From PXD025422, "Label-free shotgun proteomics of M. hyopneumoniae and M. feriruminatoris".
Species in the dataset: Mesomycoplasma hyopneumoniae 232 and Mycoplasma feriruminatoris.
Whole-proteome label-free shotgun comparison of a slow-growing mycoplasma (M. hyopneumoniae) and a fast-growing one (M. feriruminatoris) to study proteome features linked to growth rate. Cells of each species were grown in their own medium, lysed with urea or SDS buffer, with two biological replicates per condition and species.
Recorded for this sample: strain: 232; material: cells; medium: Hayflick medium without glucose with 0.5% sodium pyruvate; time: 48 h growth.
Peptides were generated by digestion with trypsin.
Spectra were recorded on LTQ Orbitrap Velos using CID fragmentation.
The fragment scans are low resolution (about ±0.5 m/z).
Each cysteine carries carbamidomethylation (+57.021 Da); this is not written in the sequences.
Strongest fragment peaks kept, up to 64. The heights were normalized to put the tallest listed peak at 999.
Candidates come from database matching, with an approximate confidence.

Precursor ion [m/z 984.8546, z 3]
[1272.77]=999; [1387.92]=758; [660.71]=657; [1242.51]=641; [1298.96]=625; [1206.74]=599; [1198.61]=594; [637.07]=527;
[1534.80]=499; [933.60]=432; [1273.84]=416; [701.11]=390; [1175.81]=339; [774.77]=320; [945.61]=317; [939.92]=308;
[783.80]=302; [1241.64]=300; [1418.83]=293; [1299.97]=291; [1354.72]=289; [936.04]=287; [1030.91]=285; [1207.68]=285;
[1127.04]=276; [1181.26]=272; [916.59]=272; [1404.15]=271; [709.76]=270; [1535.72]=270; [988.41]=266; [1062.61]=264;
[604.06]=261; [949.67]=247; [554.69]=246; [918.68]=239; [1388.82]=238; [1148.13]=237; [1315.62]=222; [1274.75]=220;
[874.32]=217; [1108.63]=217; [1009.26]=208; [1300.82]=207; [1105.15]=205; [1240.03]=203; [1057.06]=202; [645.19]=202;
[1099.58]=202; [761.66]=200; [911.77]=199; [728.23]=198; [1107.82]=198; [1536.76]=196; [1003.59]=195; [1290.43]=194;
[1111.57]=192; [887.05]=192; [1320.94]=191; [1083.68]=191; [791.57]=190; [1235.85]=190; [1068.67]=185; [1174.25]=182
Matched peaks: y9 (1062.61); y10 +I (1175.81); y11 +P (1272.77); y11++ (637.07); y12 +D (1387.92); y13 +F (1534.80); y15++ +LV (874.32); b10 (1107.82); b10++ (554.69); b11 +V (1206.74); b11++ (604.06); b12++ +L (660.71); b13 +V (1418.83); b14++ +F (783.80); b21++ (1198.61); b22++ +S (1241.64); b23++ +N (1298.96); b25++ +PL (1404.15); b13-H2O++ (701.11); b11 13C (1207.68); y11 13C (1273.84); y12 13C (1388.82); y13 13C (1535.72)
Leading candidate: HLLNSELDQGVLVFDPIFDLESNPLK, very likely, 90%
PTMs: none | Molecular formula: C135H210N32O42 | Mass error: +4.7 ppm | Matched intensity: 49% | Source protein: Phenylalanine--tRNA ligase beta subunit (pheT, Q601U6) | Order not shown by the fragments: H1-G10, F18-E21, P24-L25